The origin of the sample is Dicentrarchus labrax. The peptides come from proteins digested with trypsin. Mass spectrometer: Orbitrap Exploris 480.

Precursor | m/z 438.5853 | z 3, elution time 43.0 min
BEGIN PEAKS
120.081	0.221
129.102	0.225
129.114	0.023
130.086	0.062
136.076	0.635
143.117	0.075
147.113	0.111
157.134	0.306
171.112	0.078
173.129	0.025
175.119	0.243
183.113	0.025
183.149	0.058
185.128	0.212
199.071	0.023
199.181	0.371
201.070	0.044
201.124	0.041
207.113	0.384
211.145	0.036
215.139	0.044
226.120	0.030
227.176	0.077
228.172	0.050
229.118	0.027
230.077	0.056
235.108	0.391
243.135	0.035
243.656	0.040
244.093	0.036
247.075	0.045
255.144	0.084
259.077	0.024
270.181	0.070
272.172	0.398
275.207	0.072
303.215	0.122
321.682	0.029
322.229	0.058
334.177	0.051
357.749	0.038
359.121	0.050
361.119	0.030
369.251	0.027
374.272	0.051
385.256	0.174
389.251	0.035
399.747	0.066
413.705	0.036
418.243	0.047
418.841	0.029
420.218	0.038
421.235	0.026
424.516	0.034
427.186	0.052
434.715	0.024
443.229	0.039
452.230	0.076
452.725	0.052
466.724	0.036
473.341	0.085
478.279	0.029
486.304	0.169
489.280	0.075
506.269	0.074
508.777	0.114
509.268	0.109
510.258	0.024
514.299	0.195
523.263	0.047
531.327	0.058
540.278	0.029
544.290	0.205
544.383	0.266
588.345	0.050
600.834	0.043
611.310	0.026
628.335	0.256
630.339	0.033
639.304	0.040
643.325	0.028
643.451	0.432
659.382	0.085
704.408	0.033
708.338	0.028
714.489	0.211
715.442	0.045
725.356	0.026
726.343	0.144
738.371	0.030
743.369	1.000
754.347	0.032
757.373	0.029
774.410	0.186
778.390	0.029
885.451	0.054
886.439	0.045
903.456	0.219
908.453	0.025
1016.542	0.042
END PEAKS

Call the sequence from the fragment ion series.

With a charge of 3+, the precursor at m/z 438.5853 amounts to 1312.734 Da as a neutral molecule.

Start at 19.018 (water plus a proton) and follow the y series from the C-terminus:
y1 147.113: +128.095 = K
y2 303.215: +156.102 = R
y3 418.243: +115.028 = D
y4 531.327: +113.084 = L/I
y5 659.382: +128.055 = Q
y6 774.410: +115.028 = D
y7 903.456: +129.046 = tentatively E
y8 1016.542: +113.086 = L/I
Taking the last y ion from MH+ leaves 297.20 = a gap of unknown composition

These steps get as far as [gap 297.20]L[gap 129.046]DQLDRK, leaving the gaps open. L stands for leucine or isoleucine, which have the same mass.

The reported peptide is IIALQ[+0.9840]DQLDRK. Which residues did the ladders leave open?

- IIA: calculated 297.205, observed 297.20
- Q[+0.9840]: calculated 129.043, observed 129.046
Total: 1312.735 Da calculated, 1312.734 Da from the precursor.

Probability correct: 99%
Assigned peaks: 129.102 (y1-H2O+), 129.114 (immonium R), 130.086 (y1-NH3+), 147.113 (y1+), 199.181 (a2+), 227.176 (b2+), 303.215 (y2+), 321.682 (y5-NH3++), 418.243 (y3+), 443.229 (y7-H2O++), 452.230 (y7++), 508.777 (y8++), 514.299 (y4-NH3+), 531.327 (y4+), 544.290 (y9++), 600.834 (y10++), 659.382 (y5+), 774.410 (y6+), 885.451 (y7-H2O+), 886.439 (y7-NH3+), 903.456 (y7+), 1016.542 (y8+)